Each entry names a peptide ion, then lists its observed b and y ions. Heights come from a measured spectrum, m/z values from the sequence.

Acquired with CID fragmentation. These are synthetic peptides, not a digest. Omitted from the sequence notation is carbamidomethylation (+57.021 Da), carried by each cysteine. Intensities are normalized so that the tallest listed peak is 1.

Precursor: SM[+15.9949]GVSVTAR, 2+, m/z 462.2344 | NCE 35
175.119,0.019 <y_1>
235.075,0.259 <b_2>
246.156,0.041 <y_2>
267.156,0.001 <y_5(2+)>
292.096,0.082 <b_3>
345.201,0.011 <y_7(2+)>
347.204,0.167 <y_3>
391.165,0.299 <b_4>
418.718,0.076 <y_8(2+)>
446.272,0.112 <y_4>
478.197,0.026 <b_5>
533.304,0.768 <y_5>
577.265,0.036 <b_6>
632.373,0.095 <y_6>
678.313,0.009 <b_7>
689.394,1.000 <y_7>
749.350,0.006 <b_8>
836.429,0.001 <y_8>

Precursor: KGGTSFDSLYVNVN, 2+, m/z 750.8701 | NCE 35
232.129,0.016 <y_2>
243.145,0.003 <b_3>
344.193,0.004 <b_4>
346.172,0.045 <y_3>
347.164,0.007 <b_7(2+)>
431.225,0.006 <b_5>
445.241,0.040 <y_4>
447.222,0.001 <b_9(2+)>
528.753,0.009 <b_10(2+)>
578.288,0.065 <b_11(2+)>
578.293,0.065 <b_6>
608.304,0.065 <y_5>
635.309,0.248 <b_12(2+)>
684.843,1.000 <b_13(2+)>
693.320,0.040 <b_7>
721.388,0.012 <y_6>
780.352,0.015 <b_8>
808.420,0.008 <y_7>
893.436,0.132 <b_9>
923.447,0.009 <y_8>
1056.500,0.178 <b_10>
1070.515,0.005 <y_9>
1155.568,0.263 <b_11>
1157.547,0.013 <y_10>
1258.595,0.003 <y_11>
1269.611,0.101 <b_12>
1315.616,0.002 <y_12>
1368.679,0.024 <b_13>
1372.638,0.001 <y_13>

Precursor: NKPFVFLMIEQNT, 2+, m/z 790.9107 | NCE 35
234.108,0.018 <y_2>
243.145,0.078 <b_2>
340.198,0.002 <b_3>
362.167,0.100 <y_3>
367.205,0.003 <b_6(2+)>
487.266,0.065 <b_4>
489.267,0.021 <b_8(2+)>
491.210,0.204 <y_4>
545.810,0.019 <b_9(2+)>
586.335,0.629 <b_5>
604.294,0.259 <y_5>
610.331,0.045 <b_10(2+)>
674.360,0.216 <b_11(2+)>
731.382,0.401 <b_12(2+)>
733.403,0.408 <b_6>
735.334,0.409 <y_6>
846.487,0.639 <b_7>
848.418,0.373 <y_7>
977.528,0.823 <b_8>
995.487,0.553 <y_8>
1090.612,1.000 <b_9>
1094.555,0.078 <y_9>
1219.654,0.503 <b_10>
1241.623,0.006 <y_10>
1338.676,0.661 <y_11>
1347.713,0.308 <b_11>
1461.756,0.009 <b_12>
1466.771,0.001 <y_12>

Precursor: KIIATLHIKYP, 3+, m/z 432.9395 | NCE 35
178.139,0.015 <b_3(2+)>
204.118,0.006 <y_3(2+)>
242.186,0.118 <b_2>
264.181,0.022 <b_5(2+)>
279.134,0.340 <y_2>
329.190,0.363 <y_5(2+)>
355.270,0.192 <b_3>
385.732,0.145 <y_6(2+)>
389.253,0.423 <b_7(2+)>
407.229,0.174 <y_3>
426.307,0.157 <b_4>
436.255,0.027 <y_7(2+)>
445.795,0.072 <b_8(2+)>
471.774,0.174 <y_8(2+)>
509.842,0.211 <b_9(2+)>
520.313,0.278 <y_4>
527.355,0.387 <b_5>
528.316,0.690 <y_9(2+)>
584.858,0.849 <y_10(2+)>
591.374,1.000 <b_10(2+)>
640.439,0.139 <b_6>
657.372,0.123 <y_5>
770.456,0.012 <y_6>
777.498,0.073 <b_7>
871.504,0.024 <y_7>
890.582,0.089 <b_8>
942.541,0.039 <y_8>
1018.677,0.001 <b_9>
1055.625,0.019 <y_9>

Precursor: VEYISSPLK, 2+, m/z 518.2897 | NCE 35
147.113,0.001 <y_1>
229.118,0.372 <b_2>
260.197,0.002 <y_2>
266.160,0.001 <y_5(2+)>
357.250,0.025 <y_3>
392.182,0.133 <b_3>
404.234,0.042 <y_7(2+)>
444.282,0.112 <y_4>
468.755,0.007 <y_8(2+)>
505.266,0.097 <b_4>
531.314,0.228 <y_5>
592.298,0.040 <b_5>
644.398,0.188 <y_6>
679.330,0.012 <b_6>
776.383,0.001 <b_7>
807.461,1.000 <y_7>
889.467,0.013 <b_8>
936.504,0.041 <y_8>

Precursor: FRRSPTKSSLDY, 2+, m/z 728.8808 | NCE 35
297.108,0.003 <y_2>
304.177,0.004 <b_2>
373.209,0.001 <b_6(2+)>
407.203,0.002 <y_7(2+)>
410.192,0.001 <y_3>
437.256,0.013 <b_7(2+)>
460.278,0.009 <b_3>
497.224,0.001 <y_4>
499.245,0.001 <y_9(2+)>
524.288,0.006 <b_9(2+)>
547.310,0.006 <b_4>
580.830,0.021 <b_10(2+)>
584.256,0.004 <y_5>
638.344,1.000 <b_11(2+)>
644.363,0.004 <b_5>
655.347,0.006 <y_11(2+)>
712.351,0.024 <y_6>
745.410,0.006 <b_6>
813.399,0.002 <y_7>
873.505,0.002 <b_7>
910.452,0.013 <y_8>
997.484,0.008 <y_9>
1153.585,0.008 <y_10>
1275.680,0.001 <b_11>

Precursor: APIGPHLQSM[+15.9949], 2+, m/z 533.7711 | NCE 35
166.053,0.163 <y_1>
169.097,0.076 <b_2>
253.085,0.561 <y_2>
282.181,0.171 <b_3>
287.161,0.002 <b_6(2+)>
316.147,0.001 <y_5(2+)>
339.203,0.119 <b_4>
381.144,0.122 <y_3>
393.184,0.019 <y_7(2+)>
407.732,0.042 <b_8(2+)>
436.255,0.023 <b_5>
449.726,0.367 <y_8(2+)>
451.248,0.049 <b_9(2+)>
494.228,0.161 <y_4>
498.253,0.878 <y_9(2+)>
573.314,0.201 <b_6>
631.287,0.043 <y_5>
686.398,0.330 <b_7>
728.340,0.251 <y_6>
785.361,0.931 <y_7>
814.457,1.000 <b_8>
898.445,0.291 <y_8>
901.489,0.437 <b_9>
995.498,0.011 <y_9>

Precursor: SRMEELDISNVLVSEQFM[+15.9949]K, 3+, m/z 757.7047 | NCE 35
244.140,0.012 <b_2>
285.141,0.005 <y_4(2+)>
294.148,0.056 <y_2>
317.137,0.004 <b_5(2+)>
373.679,0.005 <b_6(2+)>
375.181,0.019 <b_3>
431.192,0.005 <b_7(2+)>
441.217,0.270 <y_3>
487.734,0.014 <b_8(2+)>
499.255,0.048 <y_8(2+)>
504.223,0.014 <b_4>
531.250,0.045 <b_9(2+)>
548.789,0.033 <y_9(2+)>
569.275,0.223 <y_4>
588.272,0.089 <b_10(2+)>
633.266,0.031 <b_5>
637.806,1.000 <b_11(2+)>
649.326,0.052 <y_11(2+)>
694.348,0.626 <b_12(2+)>
698.318,0.379 <y_5>
705.869,0.012 <y_12(2+)>
743.882,0.624 <b_13(2+)>
746.350,0.159 <b_6>
785.350,0.833 <y_6>
787.398,0.327 <b_14(2+)>
851.919,0.149 <b_15(2+)>
861.377,0.081 <b_7>
884.418,0.498 <y_7>
884.445,0.498 <y_15(2+)>
915.949,0.461 <b_16(2+)>
948.967,0.036 <y_16(2+)>
974.461,0.077 <b_8>
989.483,0.096 <b_17(2+)>
997.502,0.538 <y_8>
1014.487,0.069 <y_17(2+)>
1061.493,0.022 <b_9>
1092.537,0.017 <y_18(2+)>
1096.571,0.042 <y_9>
1175.536,0.045 <b_10>
1210.614,0.010 <y_10>
1274.604,0.113 <b_11>
1297.646,0.003 <y_11>
1387.689,0.022 <b_12>
1486.757,0.018 <b_13>

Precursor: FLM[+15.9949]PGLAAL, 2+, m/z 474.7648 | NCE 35
203.139,0.118 <y_2>
261.160,0.030 <b_2>
274.176,0.451 <y_3>
387.260,0.059 <y_4>
408.195,0.670 <b_3>
444.282,0.031 <y_5>
505.248,0.006 <b_4>
541.334,0.955 <y_6>
562.269,0.022 <b_5>
675.353,1.000 <b_6>
688.370,0.045 <y_7>
746.391,0.262 <b_7>
817.428,0.584 <b_8>

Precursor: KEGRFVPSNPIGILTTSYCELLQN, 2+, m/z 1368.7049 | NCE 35
471.267,0.023 <b_4>
487.287,0.013 <y_4>
616.330,0.019 <y_5>
618.336,0.060 <b_5>
698.391,0.009 <b_13(2+)>
717.404,0.514 <b_6>
776.361,0.043 <y_6>
805.457,0.010 <b_15(2+)>
814.457,0.034 <b_7>
899.497,0.006 <b_17(2+)>
901.489,0.034 <b_8>
939.424,0.029 <y_7>
1015.532,0.547 <b_9>
1026.456,0.051 <y_8>
1061.043,0.075 <b_19(2+)>
1112.585,0.080 <b_10>
1125.565,0.218 <b_20(2+)>
1127.504,0.060 <y_9>
1182.107,0.414 <b_21(2+)>
1211.625,0.150 <y_21(2+)>
1225.669,0.459 <b_11>
1228.551,0.067 <y_10>
1238.649,0.722 <b_22(2+)>
1282.690,0.163 <b_12>
1302.678,1.000 <b_23(2+)>
1304.657,0.144 <y_23(2+)>
1341.635,0.113 <y_11>
1395.774,0.417 <b_13>
1454.720,0.030 <y_12>
1508.858,0.398 <b_14>
1511.741,0.080 <y_13>
1609.906,0.090 <b_15>
1624.825,0.023 <y_14>
1710.954,0.107 <b_16>
1721.878,0.113 <y_15>
1797.986,0.074 <b_17>
1835.921,0.016 <y_16>
1922.953,0.008 <y_17>
1961.049,0.071 <b_18>

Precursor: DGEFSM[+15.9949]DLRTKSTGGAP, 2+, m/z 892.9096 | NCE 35
301.151,0.003 <y_4>
302.098,0.036 <b_3>
402.198,0.010 <y_5>
437.741,0.006 <y_9(2+)>
449.167,0.029 <b_4>
489.230,0.022 <y_6>
536.199,0.035 <b_5>
551.796,0.005 <y_11(2+)>
617.325,0.039 <y_7>
625.314,0.024 <y_12(2+)>
648.798,0.025 <b_11(2+)>
668.830,0.020 <y_13(2+)>
683.234,0.056 <b_6>
718.373,0.066 <y_8>
742.364,0.090 <y_14(2+)>
742.838,0.090 <b_13(2+)>
771.349,0.016 <b_14(2+)>
798.261,0.062 <b_7>
806.885,0.031 <y_15(2+)>
835.378,1.000 <b_16(2+)>
835.396,1.000 <y_16(2+)>
874.474,0.226 <y_9>
911.345,0.032 <b_8>
987.558,0.245 <y_10>
1067.446,0.208 <b_9>
1102.585,0.024 <y_11>
1168.494,0.090 <b_10>
1249.620,0.019 <y_12>
1296.589,0.148 <b_11>
1336.653,0.025 <y_13>
1383.621,0.015 <b_12>
1484.669,0.002 <b_13>
1541.690,0.006 <b_14>

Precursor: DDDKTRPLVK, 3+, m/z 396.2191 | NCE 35
147.113,0.155 <y_1>
180.136,0.005 <y_3(2+)>
231.061,0.167 <b_2>
237.595,0.014 <b_4(2+)>
246.181,0.041 <y_2>
288.119,0.012 <b_5(2+)>
306.713,0.056 <y_5(2+)>
346.088,0.114 <b_3>
357.237,0.343 <y_6(2+)>
359.265,0.076 <y_3>
366.170,0.271 <b_6(2+)>
414.696,0.075 <b_7(2+)>
421.285,0.279 <y_7(2+)>
456.318,0.214 <y_4>
471.238,0.240 <b_8(2+)>
474.183,0.030 <b_4>
478.798,1.000 <y_8(2+)>
520.772,0.658 <b_9(2+)>
536.311,0.219 <y_9(2+)>
575.231,0.016 <b_5>
612.419,0.016 <y_5>
713.467,0.028 <y_6>
731.332,0.016 <b_6>
828.385,0.011 <b_7>
941.469,0.005 <b_8>

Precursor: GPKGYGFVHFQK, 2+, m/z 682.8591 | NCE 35
275.171,0.064 <y_2>
280.645,0.022 <b_6(2+)>
283.176,0.161 <b_3>
340.198,0.069 <b_4>
354.179,0.019 <b_7(2+)>
403.221,0.025 <y_6(2+)>
422.240,0.335 <y_3>
472.243,0.102 <b_9(2+)>
503.261,0.297 <b_5>
513.264,0.079 <y_8(2+)>
541.775,0.104 <y_9(2+)>
545.777,0.121 <b_10(2+)>
559.299,0.391 <y_4>
560.283,0.207 <b_6>
605.822,1.000 <y_10(2+)>
609.806,0.849 <b_11(2+)>
654.348,0.686 <y_11(2+)>
658.367,0.352 <y_5>
707.351,0.141 <b_7>
805.436,0.122 <y_6>
806.420,0.528 <b_8>
862.457,0.749 <y_7>
943.478,0.392 <b_9>
1025.520,0.335 <y_8>
1082.542,0.899 <y_9>
1090.547,0.351 <b_10>
1210.637,0.086 <y_10>
1218.605,0.101 <b_11>

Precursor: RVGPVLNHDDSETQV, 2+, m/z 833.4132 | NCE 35
246.145,0.011 <y_2>
256.177,0.009 <b_2>
313.198,0.011 <b_3>
347.193,0.036 <y_3>
410.251,0.009 <b_4>
437.256,0.010 <b_8(2+)>
476.235,0.002 <y_4>
494.770,0.028 <b_9(2+)>
509.319,0.077 <b_5>
552.283,0.086 <b_10(2+)>
563.267,0.017 <y_5>
595.799,0.041 <b_11(2+)>
622.404,0.158 <b_6>
660.321,0.213 <b_12(2+)>
677.318,0.002 <y_12(2+)>
678.294,0.011 <y_6>
705.828,0.003 <y_13(2+)>
710.844,0.237 <b_13(2+)>
736.446,0.161 <b_7>
755.363,0.004 <y_14(2+)>
774.874,1.000 <b_14(2+)>
793.321,0.022 <y_7>
873.505,0.138 <b_8>
930.380,0.091 <y_8>
988.532,0.141 <b_9>
1044.423,0.098 <y_9>
1103.559,0.209 <b_10>
1157.507,0.078 <y_10>
1190.591,0.036 <b_11>
1256.575,0.003 <y_11>
1319.634,0.178 <b_12>
1353.628,0.009 <y_12>
1410.650,0.043 <y_13>
1420.682,0.074 <b_13>
1509.718,0.002 <y_14>